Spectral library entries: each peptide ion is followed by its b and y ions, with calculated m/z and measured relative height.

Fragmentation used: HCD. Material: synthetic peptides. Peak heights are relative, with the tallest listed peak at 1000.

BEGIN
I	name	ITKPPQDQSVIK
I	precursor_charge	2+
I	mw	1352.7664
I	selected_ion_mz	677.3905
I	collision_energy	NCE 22
m/z|height|Ion
343.234|222|b_3+
506.277|333|y_9++
570.325|444|y_10++
1011.547|1000|y_9+
END

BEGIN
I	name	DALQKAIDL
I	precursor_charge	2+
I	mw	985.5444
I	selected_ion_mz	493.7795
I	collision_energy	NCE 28
m/z|height|Ion
132.102|630|y_1+
187.071|720|b_2+
247.129|1000|y_2+
300.155|310|b_3+
314.177|30|b_6++
344.205|30|y_6++
360.213|60|y_3+
400.747|390|y_7++
428.214|80|b_4+
556.309|340|b_5+
559.345|550|y_5+
627.346|650|b_6+
687.404|670|y_6+
740.430|590|b_7+
800.488|440|y_7+
855.457|620|b_8+
END

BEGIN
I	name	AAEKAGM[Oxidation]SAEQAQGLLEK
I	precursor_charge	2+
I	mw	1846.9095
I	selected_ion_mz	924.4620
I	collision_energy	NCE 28
m/z|height|Ion
143.081|160|b_2+
147.113|220|y_1+
272.124|240|b_3+
276.155|490|y_2+
389.239|710|y_3+
400.219|460|b_4+
471.256|990|b_5+
502.324|140|y_4+
528.278|230|b_6+
559.345|650|y_5+
645.293|40|b_13++
673.804|360|b_14++
675.313|360|b_7+
687.404|400|y_6+
730.346|290|b_15++
758.441|450|y_7+
762.345|180|b_8+
786.888|130|b_16++
788.904|1000|y_15++
833.382|210|b_9+
851.409|260|b_17++
853.425|590|y_16++
886.499|420|y_8+
888.943|190|y_17++
962.425|330|b_10+
1015.542|390|y_9+
1086.579|340|y_10+
1090.483|230|b_11+
1161.521|210|b_12+
1173.611|570|y_11+
1289.579|320|b_13+
1320.646|170|y_12+
1346.600|100|b_14+
1377.668|950|y_13+
1448.705|650|y_14+
1459.685|310|b_15+
1572.769|120|b_16+
1701.811|80|b_17+
END

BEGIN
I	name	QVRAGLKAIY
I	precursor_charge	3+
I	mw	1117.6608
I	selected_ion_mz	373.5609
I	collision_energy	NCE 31
m/z|height|Ion
182.081|1000|y_1+
228.134|45|b_2+
295.165|101|y_2+
412.759|247|b_8++
469.301|34|b_9++
494.297|79|y_4+
495.808|34|y_9++
512.294|34|b_5+
607.381|67|y_5+
625.378|540|b_6+
753.473|45|b_7+
824.510|22|b_8+
END

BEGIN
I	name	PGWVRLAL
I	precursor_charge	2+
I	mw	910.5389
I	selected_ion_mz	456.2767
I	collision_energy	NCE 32
m/z|height|Ion
132.102|40|y_1+
155.081|130|b_2+
203.139|20|y_2+
298.669|70|b_5++
341.161|50|b_3+
355.211|40|b_6++
390.729|40|b_7++
472.324|90|y_4+
571.393|210|y_5+
596.330|30|b_5+
709.414|20|b_6+
757.472|320|y_6+
780.452|40|b_7+
814.493|1000|y_7+
END